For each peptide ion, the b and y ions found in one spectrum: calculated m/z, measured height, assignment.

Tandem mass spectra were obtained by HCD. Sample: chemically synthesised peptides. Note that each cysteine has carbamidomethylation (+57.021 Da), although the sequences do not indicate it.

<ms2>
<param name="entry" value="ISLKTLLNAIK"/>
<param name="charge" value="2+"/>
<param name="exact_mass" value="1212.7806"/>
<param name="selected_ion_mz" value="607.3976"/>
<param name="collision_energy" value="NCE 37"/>
<x>147.11 201.12 260.20 314.21 331.23 442.28 445.28 450.80 543.35 550.86 558.36 656.43 671.45 769.52 772.49 883.56 900.59 954.60</x>
<rel>100 70 40 8 19 21 25 16 27 29 18 16 23 18 88 21 42 24</rel>
<annotation>"y1" "b2" "y2" "b3" "y3" "b8²⁺" "y4" "y8²⁺" "b5" "y10²⁺" "y5" "b6" "y6" "b7" "y7" "b8" "y8" "b9"</annotation>
</ms2>

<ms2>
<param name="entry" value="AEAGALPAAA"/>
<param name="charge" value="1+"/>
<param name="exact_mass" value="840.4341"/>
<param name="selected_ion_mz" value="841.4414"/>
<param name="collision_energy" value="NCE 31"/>
<x>161.09 201.09 232.13 272.12 329.15 329.18 400.18 442.27 513.27 610.32 641.36 681.36 752.39</x>
<rel>5 10 7 11 14 100 37 8 11 2 1 2 1</rel>
<annotation>"y2" "b2" "y3" "b3" "b4" "y4" "b5" "y5" "b6" "b7" "y8" "b8" "b9"</annotation>
</ms2>

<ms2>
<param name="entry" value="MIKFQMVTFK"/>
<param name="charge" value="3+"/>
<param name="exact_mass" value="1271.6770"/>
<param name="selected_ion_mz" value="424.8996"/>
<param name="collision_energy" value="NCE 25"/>
<x>147.11 245.13 294.18 395.23 494.30 514.78 571.33 625.34 648.35 753.40 779.39 900.46</x>
<rel>36 8 9 24 100 81 76 14 5 8 4 48</rel>
<annotation>"y1" "b2" "y2" "y3" "y4" "y8²⁺" "y9²⁺" "y5" "b5" "y6" "b6" "y7"</annotation>
</ms2>

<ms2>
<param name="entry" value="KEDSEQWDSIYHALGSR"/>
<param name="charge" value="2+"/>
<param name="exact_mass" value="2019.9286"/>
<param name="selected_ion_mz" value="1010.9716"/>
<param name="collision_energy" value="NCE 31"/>
<x>175.12 258.14 262.15 319.17 373.17 432.26 503.29 553.23 589.25 640.35 717.30 759.83 781.37 803.42 824.89 851.89 880.40 882.40 903.38 916.50 923.92 946.92 1003.53 1018.41 1105.44 1118.56 1218.53 1304.64 1381.59 1432.70 1518.65 1561.74 1589.69 1648.77 1702.77 1763.80 1892.84</x>
<rel>24 11 6 43 19 32 56 4 19 62 22 4 5 71 16 5 4 18 17 24 4 16 100 32 5 83 14 81 11 36 16 12 14 23 6 12 5</rel>
<annotation>"y1" "b2" "y2" "y3" "b3" "y4" "y5" "b9²⁺" "b5" "y6" "b6" "b12²⁺" "y13²⁺" "y7" "y14²⁺" "b14²⁺" "b15²⁺" "y15²⁺" "b7" "y8" "b16²⁺" "y16²⁺" "y9" "b8" "b9" "y10" "b10" "y11" "b11" "y12" "b12" "y13" "b13" "y14" "b14" "y15" "y16"</annotation>
</ms2>

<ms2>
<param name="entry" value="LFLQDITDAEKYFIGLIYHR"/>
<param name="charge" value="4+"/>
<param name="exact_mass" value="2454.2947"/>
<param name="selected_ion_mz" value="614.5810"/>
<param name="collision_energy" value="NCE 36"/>
<x>175.12 261.16 312.18 374.24 379.72 475.24 480.27 509.80 588.33 655.37 701.41 755.41 758.43 812.93 849.44 863.45 871.51 934.50 977.51 1018.58 1181.65 1309.74 1438.78</x>
<rel>51 68 18 7 4 67 44 4 42 7 17 5 100 8 7 12 36 5 29 37 33 4 6</rel>
<annotation>"y1" "b2" "y2" "b3" "y6²⁺" "y3" "y11³⁺" "y8²⁺" "y4" "y10²⁺" "y5" "y12²⁺" "y6" "y13²⁺" "b14²⁺" "y14²⁺" "y7" "b16²⁺" "y16²⁺" "y8" "y9" "y10" "y11"</annotation>
</ms2>

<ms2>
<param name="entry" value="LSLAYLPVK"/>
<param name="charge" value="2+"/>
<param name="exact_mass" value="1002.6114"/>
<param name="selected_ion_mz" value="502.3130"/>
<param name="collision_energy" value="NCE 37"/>
<x>147.11 201.12 246.18 314.21 343.23 385.24 456.32 548.31 619.38 690.42 803.50 890.53</x>
<rel>18 21 6 2 100 1 17 2 14 25 11 12</rel>
<annotation>"y1" "b2" "y2" "b3" "y3" "b4" "y4" "b5" "y5" "y6" "y7" "y8"</annotation>
</ms2>

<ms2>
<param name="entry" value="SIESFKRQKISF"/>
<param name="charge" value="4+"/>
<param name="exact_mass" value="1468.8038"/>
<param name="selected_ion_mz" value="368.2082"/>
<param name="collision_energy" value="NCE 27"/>
<x>166.09 201.12 253.12 380.89 423.90 453.78 461.60 527.31 552.81 570.83 635.35</x>
<rel>100 10 20 7 29 8 23 7 30 56 71</rel>
<annotation>"y1" "b2" "y2" "y9³⁺" "y10³⁺" "y7²⁺" "y11³⁺" "y8²⁺" "b9²⁺" "y9²⁺" "y10²⁺"</annotation>
</ms2>

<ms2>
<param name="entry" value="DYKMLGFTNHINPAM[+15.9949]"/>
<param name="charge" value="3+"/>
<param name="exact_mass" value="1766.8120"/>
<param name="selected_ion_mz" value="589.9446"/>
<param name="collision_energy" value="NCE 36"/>
<x>166.05 237.09 279.10 334.14 354.67 407.19 428.21 448.19 538.23 604.28 651.32 660.82 708.34 717.85 745.37 766.37 801.89 812.37 855.41 956.45 1070.50 1207.56</x>
<rel>100 13 3 14 1 4 1 1 10 10 5 6 2 23 1 2 1 1 1 1 1 1</rel>
<annotation>"y1" "y2" "b2" "y3" "b6²⁺" "b3" "b7²⁺" "y4" "b4" "b10²⁺" "b5" "b11²⁺" "b6" "b12²⁺" "y13²⁺" "b13²⁺" "b14²⁺" "y7" "b7" "b8" "b9" "b10"</annotation>
</ms2>

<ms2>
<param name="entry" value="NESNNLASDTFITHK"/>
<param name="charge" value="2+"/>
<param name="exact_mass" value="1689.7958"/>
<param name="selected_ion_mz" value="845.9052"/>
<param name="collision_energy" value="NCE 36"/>
<x>147.11 244.09 284.17 331.12 385.22 431.23 445.17 474.74 498.30 510.26 559.21 645.37 672.29 743.33 746.42 861.45 948.48 1019.52 1132.60 1246.64 1360.69 1447.72</x>
<rel>9 78 73 19 100 1 8 1 29 1 13 17 10 2 35 14 61 86 21 13 7 10</rel>
<annotation>"y1" "b2" "y2" "b3" "y3" "y7²⁺" "b4" "y8²⁺" "y4" "y9²⁺" "b5" "y5" "b6" "b7" "y6" "y7" "y8" "y9" "y10" "y11" "y12" "y13"</annotation>
</ms2>

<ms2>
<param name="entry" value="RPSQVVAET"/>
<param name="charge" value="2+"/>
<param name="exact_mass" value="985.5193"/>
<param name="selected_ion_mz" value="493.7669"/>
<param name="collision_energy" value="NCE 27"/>
<x>120.07 249.11 254.16 284.66 320.15 334.20 369.72 434.24 469.25 568.32 667.39 738.43 867.47</x>
<rel>53 12 6 7 7 21 30 27 11 47 100 98 72</rel>
<annotation>"y1" "y2" "b2" "b5²⁺" "y3" "b6²⁺" "b7²⁺" "b8²⁺" "b4" "b5" "b6" "b7" "b8"</annotation>
</ms2>

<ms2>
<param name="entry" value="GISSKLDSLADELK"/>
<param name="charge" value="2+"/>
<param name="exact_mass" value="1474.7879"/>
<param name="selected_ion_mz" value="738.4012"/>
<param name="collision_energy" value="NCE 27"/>
<x>147.11 171.11 258.14 260.20 345.18 389.24 473.27 504.27 544.29 566.32 575.30 586.36 608.81 609.83 653.35 665.35 688.39 701.38 709.89 775.42 788.41 890.45 901.50 972.54 1003.53 1087.56 1131.63 1216.61 1218.66 1305.69 1329.69</x>
<rel>20 13 8 33 5 18 14 12 7 16 15 24 7 27 100 1 6 23 5 32 5 58 10 7 81 16 14 24 9 19 12</rel>
<annotation>"y1" "b2" "b3" "y2" "b4" "y3" "b5" "y4" "b11²⁺" "y10²⁺" "y5" "b6" "b12²⁺" "y11²⁺" "y12²⁺" "b13²⁺" "y6" "b7" "y13²⁺" "y7" "b8" "y8" "b9" "b10" "y9" "b11" "y10" "b12" "y11" "y12" "b13"</annotation>
</ms2>

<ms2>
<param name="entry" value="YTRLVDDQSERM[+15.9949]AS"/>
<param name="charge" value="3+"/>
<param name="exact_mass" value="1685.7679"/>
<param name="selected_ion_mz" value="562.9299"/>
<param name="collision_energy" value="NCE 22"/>
<x>106.05 177.09 265.12 267.66 305.14 317.19 324.12 348.65 374.70 412.68 421.22 432.22 470.20 480.22 496.25 527.71 534.30 539.76 604.28 609.27 633.37 682.33 696.30 711.84 748.40 755.85 762.36 791.37 824.36 863.43 939.38 991.48 1054.41 1078.52</x>
<rel>30 17 7 1 2 9 4 22 14 13 3 33 10 26 68 4 6 25 5 45 25 15 100 11 24 68 9 100 6 25 2 13 5 2</rel>
<annotation>"y1" "y2" "b2" "b4²⁺" "y5²⁺" "b5²⁺" "y3" "y6²⁺" "b6²⁺" "y7²⁺" "b3" "b7²⁺" "y8²⁺" "y4" "b8²⁺" "y9²⁺" "b4" "b9²⁺" "b10²⁺" "y5" "b5" "b11²⁺" "y6" "y12²⁺" "b6" "b12²⁺" "y13²⁺" "b13²⁺" "y7" "b7" "y8" "b8" "y9" "b9"</annotation>
</ms2>

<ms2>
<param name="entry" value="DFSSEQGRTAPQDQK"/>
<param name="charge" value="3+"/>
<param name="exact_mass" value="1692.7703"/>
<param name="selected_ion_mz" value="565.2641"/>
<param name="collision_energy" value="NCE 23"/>
<x>147.11 263.10 275.17 308.16 350.13 390.20 500.76 504.72 540.24 615.31 629.31 672.83 686.35 716.34 787.39</x>
<rel>1 18 4 2 4 1 3 1 2 7 6 19 1 100 1</rel>
<annotation>"y1" "b2" "y2" "y5²⁺" "b3" "y3" "y9²⁺" "b9²⁺" "b10²⁺" "y5" "y11²⁺" "y12²⁺" "y6" "y13²⁺" "y7"</annotation>
</ms2>

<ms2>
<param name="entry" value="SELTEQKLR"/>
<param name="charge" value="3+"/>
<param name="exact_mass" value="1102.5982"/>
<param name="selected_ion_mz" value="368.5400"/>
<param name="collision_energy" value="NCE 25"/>
<x>175.12 217.08 288.20 337.20 387.73 416.30 444.27 508.79 544.36 673.40 774.45</x>
<rel>20 31 10 7 65 20 100 15 12 19 13</rel>
<annotation>"y1" "b2" "y2" "y5²⁺" "y6²⁺" "y3" "y7²⁺" "y8²⁺" "y4" "y5" "y6"</annotation>
</ms2>